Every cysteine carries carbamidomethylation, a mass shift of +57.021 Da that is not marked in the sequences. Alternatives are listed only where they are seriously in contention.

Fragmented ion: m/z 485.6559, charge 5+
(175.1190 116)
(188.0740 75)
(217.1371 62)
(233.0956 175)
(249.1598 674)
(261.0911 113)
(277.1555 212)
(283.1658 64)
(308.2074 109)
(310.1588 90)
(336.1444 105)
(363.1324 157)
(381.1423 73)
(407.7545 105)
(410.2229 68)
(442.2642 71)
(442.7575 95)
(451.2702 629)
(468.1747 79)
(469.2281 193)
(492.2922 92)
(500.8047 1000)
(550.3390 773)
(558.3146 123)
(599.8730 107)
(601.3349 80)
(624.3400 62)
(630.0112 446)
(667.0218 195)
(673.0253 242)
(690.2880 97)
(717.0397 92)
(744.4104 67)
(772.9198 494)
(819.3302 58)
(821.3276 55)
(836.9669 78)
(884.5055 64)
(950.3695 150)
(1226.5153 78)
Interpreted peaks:
175.12 y_1+
407.75 y_7++
451.27 y_8++
500.80 y_9++
550.34 y_10++
599.87 y_11++
744.41 y_13++
772.92 y_14++
836.97 y_15++
558.31 y_15+++
630.01 y_18+++
673.03 y_19+++
277.16 b_2+
469.23 b_9++
1226.52 b_11+
884.51 y_8-NH3+
442.26 y_8-H2O++
442.76 y_8-NH3++
492.29 y_9-NH3++
249.16 a_2+
233.10 int ME-CO
261.09 int ME
Peptide call: YIMESGAKGCEVVVSGKLRGQR (0.99)
Mods: only the fixed ones; Chemical formula: C102H174N32O32S2; Calculated monoisotopic mass: 2423.2413 Da; Mass error: +0.7 ppm; Intensity explained: 78%; Backbone bonds with an ion: 12 of 21; Observed mass: 2423.243 Da; Residues whose order the peaks leave open: Y1-I2, S5-A7, C10-E11, G16-Q21

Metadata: Species sampled: Drosophila melanogaster. The sample: material: ovary; genotype: transgenic Zucchini-TurboID; treatment: bait: Zucchini-TurboID; extract: streptavidin-enriched biotinylated peptides. Protease used: trypsin. Precursors were fragmented using HCD; instrument: Orbitrap Eclipse.